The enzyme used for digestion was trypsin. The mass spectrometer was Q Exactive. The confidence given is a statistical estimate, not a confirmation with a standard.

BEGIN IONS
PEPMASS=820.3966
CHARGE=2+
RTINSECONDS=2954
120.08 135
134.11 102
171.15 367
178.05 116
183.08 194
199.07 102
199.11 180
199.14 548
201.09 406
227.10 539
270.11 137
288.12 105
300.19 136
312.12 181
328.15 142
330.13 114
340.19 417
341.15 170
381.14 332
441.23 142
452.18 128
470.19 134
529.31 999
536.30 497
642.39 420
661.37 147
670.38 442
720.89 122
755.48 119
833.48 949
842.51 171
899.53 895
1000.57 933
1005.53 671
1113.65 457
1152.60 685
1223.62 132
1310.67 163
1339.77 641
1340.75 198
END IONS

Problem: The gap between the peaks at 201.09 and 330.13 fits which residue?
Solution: Measured gap 129.04 versus residue mass 129.04: a match to glutamate (E).

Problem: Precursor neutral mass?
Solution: It comes to 1638.779 Da, via (m/z − 1.00728) × 2.

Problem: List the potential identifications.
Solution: EAESAFGDPTVFLEK
Estimated probability: 99%
Other candidates: none found

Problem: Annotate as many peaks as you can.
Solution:
- imm F, 120.08
- b2-H2O, 183.08
- b2, 201.09
- GDP internal, 270.11
- AES internal, 288.12
- b3-H2O, 312.12
- b3, 330.13
- b5-H2O, 470.19
- y4, 536.30
- y7, 833.48
- y9, 1005.53
- y10, 1152.60
- y11, 1223.62
- y12, 1310.67
Probably co-isolated: VVTPELTGSLLPGVTR, charge 2, m/z 819.97; its peaks: b2 199.14, b3 300.19, y5 529.31, y6 642.39, y7 755.48, y8 842.51, y9 899.53, y10 1000.57